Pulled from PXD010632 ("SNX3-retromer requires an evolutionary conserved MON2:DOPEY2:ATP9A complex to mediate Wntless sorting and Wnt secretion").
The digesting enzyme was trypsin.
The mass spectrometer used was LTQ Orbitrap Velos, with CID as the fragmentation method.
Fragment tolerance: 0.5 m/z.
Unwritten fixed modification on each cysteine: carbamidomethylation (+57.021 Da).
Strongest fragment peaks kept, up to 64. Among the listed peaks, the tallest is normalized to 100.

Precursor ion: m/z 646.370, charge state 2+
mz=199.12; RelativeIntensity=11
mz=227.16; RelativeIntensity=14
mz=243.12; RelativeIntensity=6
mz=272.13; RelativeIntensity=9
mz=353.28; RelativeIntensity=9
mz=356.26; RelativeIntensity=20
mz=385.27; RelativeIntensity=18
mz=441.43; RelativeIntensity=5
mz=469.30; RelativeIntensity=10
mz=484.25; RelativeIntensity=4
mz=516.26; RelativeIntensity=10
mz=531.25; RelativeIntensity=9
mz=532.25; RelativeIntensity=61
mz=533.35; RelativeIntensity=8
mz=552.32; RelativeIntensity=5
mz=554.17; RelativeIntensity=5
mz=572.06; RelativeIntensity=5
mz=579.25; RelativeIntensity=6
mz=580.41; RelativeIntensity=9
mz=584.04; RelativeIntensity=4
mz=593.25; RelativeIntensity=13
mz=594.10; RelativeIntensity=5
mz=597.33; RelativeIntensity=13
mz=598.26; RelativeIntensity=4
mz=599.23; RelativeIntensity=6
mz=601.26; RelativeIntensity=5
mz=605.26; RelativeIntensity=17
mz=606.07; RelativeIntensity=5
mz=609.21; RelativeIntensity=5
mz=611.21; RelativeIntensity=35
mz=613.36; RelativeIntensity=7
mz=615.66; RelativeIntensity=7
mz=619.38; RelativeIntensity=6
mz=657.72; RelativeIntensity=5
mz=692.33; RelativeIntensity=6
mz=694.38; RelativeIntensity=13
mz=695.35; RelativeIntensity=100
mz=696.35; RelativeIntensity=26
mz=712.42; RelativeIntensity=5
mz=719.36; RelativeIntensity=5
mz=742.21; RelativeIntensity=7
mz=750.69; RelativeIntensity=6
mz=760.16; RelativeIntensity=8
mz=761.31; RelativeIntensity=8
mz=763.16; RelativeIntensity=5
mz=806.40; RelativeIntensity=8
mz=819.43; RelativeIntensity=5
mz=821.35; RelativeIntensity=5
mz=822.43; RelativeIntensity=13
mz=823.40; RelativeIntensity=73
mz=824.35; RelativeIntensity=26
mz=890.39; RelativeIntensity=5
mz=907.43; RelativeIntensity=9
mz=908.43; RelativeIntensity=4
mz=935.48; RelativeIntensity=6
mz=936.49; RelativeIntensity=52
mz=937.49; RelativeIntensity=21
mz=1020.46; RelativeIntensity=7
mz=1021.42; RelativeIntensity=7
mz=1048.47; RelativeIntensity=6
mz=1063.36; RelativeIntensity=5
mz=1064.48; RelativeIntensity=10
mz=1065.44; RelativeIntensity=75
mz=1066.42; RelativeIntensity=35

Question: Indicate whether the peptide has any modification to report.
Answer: Yes. Modification list: a heavy SILAC label on R10.

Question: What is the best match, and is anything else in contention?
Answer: LLELQYFISR(+10)
Reliability: near certain, 99%
Not ruled out: none close

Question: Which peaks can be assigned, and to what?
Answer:
ion	m/z
y5	695.35
y8	1065.44
y6	823.40
y4	532.25
y7	936.49
y8 isotope	1066.42
y5 isotope	696.35
y6 isotope	824.35
y7 isotope	937.49
b3	356.26
y3	385.27
b2	227.16
b5	597.33
a2	199.12
b4	469.30
b7	907.43
y2	272.13
y6-NH3	806.40
b8	1020.46
y8-NH3	1048.47
b5-H2O	579.25
b7-NH3	890.39
b5 isotope	598.26
b7 isotope	908.43

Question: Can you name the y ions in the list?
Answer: y2, y3, y4, y5, y6, y7 and y8.